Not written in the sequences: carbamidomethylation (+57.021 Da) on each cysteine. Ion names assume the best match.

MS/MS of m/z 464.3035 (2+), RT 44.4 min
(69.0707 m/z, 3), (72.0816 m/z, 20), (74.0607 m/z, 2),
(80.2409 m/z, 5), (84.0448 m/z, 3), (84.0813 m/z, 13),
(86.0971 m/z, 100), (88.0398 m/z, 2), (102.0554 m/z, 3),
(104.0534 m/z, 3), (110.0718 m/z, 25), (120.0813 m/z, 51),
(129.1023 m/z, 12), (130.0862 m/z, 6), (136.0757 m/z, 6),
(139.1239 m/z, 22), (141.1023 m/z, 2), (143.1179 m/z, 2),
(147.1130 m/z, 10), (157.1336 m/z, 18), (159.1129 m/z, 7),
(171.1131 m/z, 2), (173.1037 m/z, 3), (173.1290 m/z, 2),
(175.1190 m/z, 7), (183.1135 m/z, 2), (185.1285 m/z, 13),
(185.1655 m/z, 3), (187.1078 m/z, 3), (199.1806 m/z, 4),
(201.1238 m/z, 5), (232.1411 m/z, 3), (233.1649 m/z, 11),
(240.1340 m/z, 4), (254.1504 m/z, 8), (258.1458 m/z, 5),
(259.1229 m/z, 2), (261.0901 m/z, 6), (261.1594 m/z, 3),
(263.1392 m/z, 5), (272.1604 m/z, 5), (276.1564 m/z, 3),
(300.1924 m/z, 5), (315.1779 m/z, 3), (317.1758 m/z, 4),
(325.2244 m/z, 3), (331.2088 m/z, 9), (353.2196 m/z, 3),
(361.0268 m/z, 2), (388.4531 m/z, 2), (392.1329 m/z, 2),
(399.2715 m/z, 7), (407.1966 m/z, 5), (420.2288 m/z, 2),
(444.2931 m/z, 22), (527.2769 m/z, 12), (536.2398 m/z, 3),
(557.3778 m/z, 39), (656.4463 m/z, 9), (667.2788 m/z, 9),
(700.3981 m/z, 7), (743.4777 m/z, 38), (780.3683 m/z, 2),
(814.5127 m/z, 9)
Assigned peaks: y1 +R = 175.12, y2 +G = 232.14, y3 +V = 331.21, y4 +I = 444.29, y5 +I = 557.38, y6 +V = 656.45, y7 +S = 743.48, y8 +A = 814.51, b2 +LA = 185.13, b3 +S = 272.16, b3-H2O = 254.15, b4-H2O = 353.22, a2 = 157.13, SV-CO internal = 159.11, SV internal = 187.11, ASV-H2O internal = 240.13, ASV internal = 258.15, SVI internal = 300.19, imm V = 72.08, imm L/I = 86.10
Ranked matches:
1) LASVIIVGR (near certain, 99%)
Modified residues: none; Molecular formula: C42H78N12O11; Calculated monoisotopic mass: 926.5913 Da; Mass error: +1.2 ppm; Order not fixed by the main ion series: none
Probable second peptide in the scan: FLMEMEK, charge 2, m/z 464.22; its peaks: y1 = 147.11, b2 = 261.16, y2 = 276.16, y3 = 407.20, y4 = 536.24, y5 = 667.28, y6 = 780.37

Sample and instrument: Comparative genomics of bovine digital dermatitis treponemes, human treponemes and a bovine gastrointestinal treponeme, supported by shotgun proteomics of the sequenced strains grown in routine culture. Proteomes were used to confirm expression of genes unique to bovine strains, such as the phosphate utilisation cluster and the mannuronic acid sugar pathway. The sample: organism: Treponema phagedenis; material: cell pellet. Proteolytic enzyme: trypsin. Run on Q Exactive.